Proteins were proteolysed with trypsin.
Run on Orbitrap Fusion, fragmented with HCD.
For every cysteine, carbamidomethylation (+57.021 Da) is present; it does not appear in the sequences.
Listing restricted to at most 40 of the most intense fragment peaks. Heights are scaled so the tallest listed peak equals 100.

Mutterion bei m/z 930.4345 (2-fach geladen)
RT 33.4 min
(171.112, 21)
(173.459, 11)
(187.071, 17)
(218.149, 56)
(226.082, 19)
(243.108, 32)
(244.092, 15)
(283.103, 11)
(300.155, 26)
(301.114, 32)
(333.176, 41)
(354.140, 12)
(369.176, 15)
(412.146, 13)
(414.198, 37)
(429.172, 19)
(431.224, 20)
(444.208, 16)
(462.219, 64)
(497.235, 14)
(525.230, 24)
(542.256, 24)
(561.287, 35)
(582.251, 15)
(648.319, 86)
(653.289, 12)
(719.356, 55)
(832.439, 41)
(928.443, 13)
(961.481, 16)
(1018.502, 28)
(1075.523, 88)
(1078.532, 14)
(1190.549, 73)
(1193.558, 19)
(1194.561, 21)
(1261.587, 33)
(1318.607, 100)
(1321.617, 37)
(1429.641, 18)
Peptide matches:
#1 IGENQGADGGELASVEDAK (confidence 99%)
Calculated mass: 1858.8545 Da | Mass error: -0.0 ppm | Matched intensity: 85% | Backbone bonds with an ion: 16 of 18 | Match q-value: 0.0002
Assignments:
ion	m/z
y14	1318.607
y11	1075.523
y6	648.319
y12	1190.549
y4	462.219
y2	218.149
y7	719.356
y3	333.176
y8	832.439
b4	414.198
y5	561.287
y13	1261.587
internal NQ	243.108
internal GEN	301.114
y10	1018.502
b3	300.155
b5	542.256
b5-NH3	525.230
b2	171.112
internal EN-H2O	226.082
internal GENQ	429.172
y15-NH3	1429.641
internal GE	187.071
y4-H2O	444.208
y9	961.481
b6-NH3	582.251
internal EN	244.092
b7-NH3	653.289
internal GEN-H2O	283.103